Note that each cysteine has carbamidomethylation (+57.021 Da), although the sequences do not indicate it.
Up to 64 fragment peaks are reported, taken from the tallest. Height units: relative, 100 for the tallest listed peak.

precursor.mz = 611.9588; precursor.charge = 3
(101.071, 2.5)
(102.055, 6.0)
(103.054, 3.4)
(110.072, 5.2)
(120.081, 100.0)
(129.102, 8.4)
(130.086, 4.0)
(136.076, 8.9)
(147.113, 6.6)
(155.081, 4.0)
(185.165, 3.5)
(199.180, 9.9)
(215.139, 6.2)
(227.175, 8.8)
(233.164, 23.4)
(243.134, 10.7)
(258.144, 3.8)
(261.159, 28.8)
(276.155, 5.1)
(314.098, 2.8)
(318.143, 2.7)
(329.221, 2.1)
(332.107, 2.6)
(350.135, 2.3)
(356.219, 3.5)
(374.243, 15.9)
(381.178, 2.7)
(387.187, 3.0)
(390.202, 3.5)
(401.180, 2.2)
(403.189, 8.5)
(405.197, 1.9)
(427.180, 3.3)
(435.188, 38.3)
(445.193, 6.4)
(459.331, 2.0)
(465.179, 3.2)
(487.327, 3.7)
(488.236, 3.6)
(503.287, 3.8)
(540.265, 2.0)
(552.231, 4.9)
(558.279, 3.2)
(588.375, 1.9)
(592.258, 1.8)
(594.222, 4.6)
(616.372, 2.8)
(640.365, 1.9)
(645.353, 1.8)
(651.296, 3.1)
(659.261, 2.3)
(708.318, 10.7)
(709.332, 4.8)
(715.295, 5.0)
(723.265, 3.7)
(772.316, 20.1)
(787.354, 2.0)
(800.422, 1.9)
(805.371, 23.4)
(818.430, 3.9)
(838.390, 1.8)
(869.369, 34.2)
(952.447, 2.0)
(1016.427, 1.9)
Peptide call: FLILESDFPGYM(+15.99)EEK, 0.99
Theoretical neutral mass: 1832.8543 Da | Mass error: +0.2 ppm | Matched intensity: 89% | Bonds covered: 12 of 14 | Protein match: AAEL007096-PA (AaeL_AAEL007096, A0A1S4FFM5) | Residues: 341-355 | Measured neutral mass: 1832.855 Da | Order not shown by the fragments: F1-L2, S6-D7
Matched peaks: y1 at 147.113, y2 at 276.155, y3 at 405.197, y4 at 552.231, y5 at 715.295, y6 at 772.316, y7 at 869.369, y7²⁺ at 435.188, y13²⁺ at 787.354, b2 at 261.159, b3 at 374.243, b4 at 487.327, b5 at 616.372, b7 at 818.430, y1-H2O at 129.102, y1-NH3 at 130.086, y2-H2O at 258.144, y3-H2O at 387.187, y4-CH4SO at 488.236, y5-CH4SO at 651.296, y6-CH4SO at 708.318, y7-CH4SO at 805.371, y7-CH4SO²⁺ at 403.189, b7-H2O at 800.422, a2 at 233.164, a4 at 459.331, a5 at 588.375, int. PG at 155.081, int. LI-CO at 199.180, int. LE-CO at 215.139, int. LI at 227.175, int. LE at 243.134, int. ESD-H2O at 314.098, int. PGY at 318.143, int. ESD at 332.107, int. SDF at 350.135, int. ILE at 356.219, int. LESD at 445.193, int. PGYM(+15.99) at 465.179, int. PGYM(+15.99)E at 594.222, int. PGYM(+15.99)EE at 723.265, imm(E) at 102.055, imm(F) at 120.081, imm(Y) at 136.076

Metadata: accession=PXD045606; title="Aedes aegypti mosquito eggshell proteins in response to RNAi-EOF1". Sample from Aedes aegypti aegypti. For digestion, trypsin was used. Instrument used: Q Exactive Plus.